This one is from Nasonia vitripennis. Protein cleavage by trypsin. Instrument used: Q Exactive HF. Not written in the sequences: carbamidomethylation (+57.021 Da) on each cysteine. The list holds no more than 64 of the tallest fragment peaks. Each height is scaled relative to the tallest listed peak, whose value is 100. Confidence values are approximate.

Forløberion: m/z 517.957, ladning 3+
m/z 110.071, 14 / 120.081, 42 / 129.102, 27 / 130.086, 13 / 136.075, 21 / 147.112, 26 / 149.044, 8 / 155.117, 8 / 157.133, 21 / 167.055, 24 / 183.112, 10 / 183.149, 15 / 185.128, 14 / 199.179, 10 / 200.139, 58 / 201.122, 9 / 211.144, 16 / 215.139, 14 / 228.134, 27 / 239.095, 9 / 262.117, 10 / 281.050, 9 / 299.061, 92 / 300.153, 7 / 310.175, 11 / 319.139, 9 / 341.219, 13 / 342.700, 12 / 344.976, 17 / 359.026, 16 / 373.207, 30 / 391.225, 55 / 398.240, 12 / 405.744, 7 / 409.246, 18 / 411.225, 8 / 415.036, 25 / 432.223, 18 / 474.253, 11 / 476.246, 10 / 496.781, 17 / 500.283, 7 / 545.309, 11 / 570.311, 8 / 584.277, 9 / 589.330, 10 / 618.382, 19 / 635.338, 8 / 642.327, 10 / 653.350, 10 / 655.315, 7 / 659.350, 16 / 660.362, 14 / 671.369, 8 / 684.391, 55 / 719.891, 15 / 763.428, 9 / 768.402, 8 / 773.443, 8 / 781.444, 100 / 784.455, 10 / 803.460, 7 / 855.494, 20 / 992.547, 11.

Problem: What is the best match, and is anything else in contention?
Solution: IADIFHALFITYK 99%

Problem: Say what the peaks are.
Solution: 110.07 imm H, 120.08 imm F, 129.10 y1-H2O, 130.09 y1-NH3, 136.08 imm Y, 147.11 y1, 157.13 a2, 185.13 b2, 300.15 b3, 310.18 y2, 411.23 y3, 496.78 y8++, 570.31 y9++, 671.37 y5, 719.89 y12++, 768.40 b7, 784.46 y6, 855.49 y7, 992.55 y8
Looks chimeric with: NILGFNIPPLTPEK [z=3] - 228.13 b2, 341.22 b3, 373.21 y3, 398.24 b4, 474.25 y4, 545.31 b5, 659.35 b6, 684.39 y6, 781.44 y7